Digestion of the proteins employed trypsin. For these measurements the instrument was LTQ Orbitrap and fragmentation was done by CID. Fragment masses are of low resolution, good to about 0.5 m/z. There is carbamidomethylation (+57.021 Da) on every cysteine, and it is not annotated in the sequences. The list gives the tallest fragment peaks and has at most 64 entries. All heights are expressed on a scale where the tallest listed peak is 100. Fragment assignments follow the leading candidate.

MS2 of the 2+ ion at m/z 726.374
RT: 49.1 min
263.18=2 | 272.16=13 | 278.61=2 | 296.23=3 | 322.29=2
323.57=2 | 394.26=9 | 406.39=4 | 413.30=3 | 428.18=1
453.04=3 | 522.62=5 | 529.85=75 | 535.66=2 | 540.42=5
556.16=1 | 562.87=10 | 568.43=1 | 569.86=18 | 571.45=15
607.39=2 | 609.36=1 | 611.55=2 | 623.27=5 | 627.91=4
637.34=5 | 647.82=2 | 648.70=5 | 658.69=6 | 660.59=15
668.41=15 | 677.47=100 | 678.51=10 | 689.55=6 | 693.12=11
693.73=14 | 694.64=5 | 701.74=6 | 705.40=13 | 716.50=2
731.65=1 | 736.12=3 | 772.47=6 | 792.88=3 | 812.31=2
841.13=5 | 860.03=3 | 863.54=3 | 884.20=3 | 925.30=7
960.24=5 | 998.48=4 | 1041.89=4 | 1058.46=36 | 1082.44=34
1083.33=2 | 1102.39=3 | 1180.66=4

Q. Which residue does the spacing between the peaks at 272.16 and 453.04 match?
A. Between the peaks lies a gap of 180.88, matching threonine (T) with phosphorylation, for which the residue mass is 181.01.

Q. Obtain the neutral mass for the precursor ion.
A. 1450.733 Da, calculated as (m/z − 1.00728) × 2.

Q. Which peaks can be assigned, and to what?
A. 272.16 y2, 296.23 b3-H3PO4, 394.26 b3, 453.04 y3, 529.85 y9^2, 571.45 y10-H3PO4^2, 623.27 y5, 627.91 y11-H3PO4^2, 677.47 parent-H3PO4^2, 731.65 b7-H3PO4, 812.31 b7-NH3, 863.54 y8-H3PO4, 1058.46 y9, 1082.44 b10-H3PO4, 1083.33 b10-H3PO4+i, 1180.66 b10

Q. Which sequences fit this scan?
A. VLT[Phospho]PPKLGLT[Phospho]PR
Reliability: secure

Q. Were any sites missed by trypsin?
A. missed=1; after K6.